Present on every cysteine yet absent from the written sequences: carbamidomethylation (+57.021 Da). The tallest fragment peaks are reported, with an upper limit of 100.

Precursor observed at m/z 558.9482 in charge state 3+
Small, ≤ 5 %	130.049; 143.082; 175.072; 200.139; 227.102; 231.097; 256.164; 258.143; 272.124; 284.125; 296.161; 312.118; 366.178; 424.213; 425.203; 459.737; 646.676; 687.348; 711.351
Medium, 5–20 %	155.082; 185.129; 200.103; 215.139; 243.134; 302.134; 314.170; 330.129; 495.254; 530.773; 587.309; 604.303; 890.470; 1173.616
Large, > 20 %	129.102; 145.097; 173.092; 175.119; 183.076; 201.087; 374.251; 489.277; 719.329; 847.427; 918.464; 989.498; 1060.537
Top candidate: TAEAELAAAKDDS(fo)AKR, likely, 75% or TAEAELAAAKDDSAK(fo)R, long shot, 10%
The peaks do not settle the modification site.
Source protein: ATP synthase epsilon chain (atpC, A0A1I7NTJ2)
Assignments under the best match: 175.119 = y1+, 374.251 = y3+, 489.277 = y4+, 604.303 = y5+, 719.329 = y6+, 847.427 = y7+, 424.213 = y7++, 918.464 = y8+, 459.737 = y8++, 989.498 = y9+, 495.254 = y9++, 1060.537 = y10+, 530.773 = y10++, 1173.616 = y11+, 587.309 = y11++, 687.348 = y13++, 173.092 = b2+, 302.134 = b3+, 155.082 = b2-H2O+, 284.125 = b3-H2O+, 145.097 = a2+, 143.082 = internal AA, 183.076 = internal AE-H2O, 185.129 = internal LA, 200.139 = internal AK, 201.087 = internal AE, 215.139 = internal EL-CO, 243.134 = internal EL, 256.164 = internal LAA, 272.124 = internal AEA, 296.161 = internal AEL-H2O, 312.118 = internal EAE-H2O, 314.170 = internal AEL, 330.129 = internal EAE

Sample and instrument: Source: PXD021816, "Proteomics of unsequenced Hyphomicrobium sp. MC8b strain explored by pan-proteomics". Source species: Hyphomicrobium sp. MC8b. Sample conditions: strain: MC8b; material: cells; medium: mineral minimal medium; time: exponential phase; genome: PRJEB40967. The protease used was trypsin. Acquired on Q Exactive HF.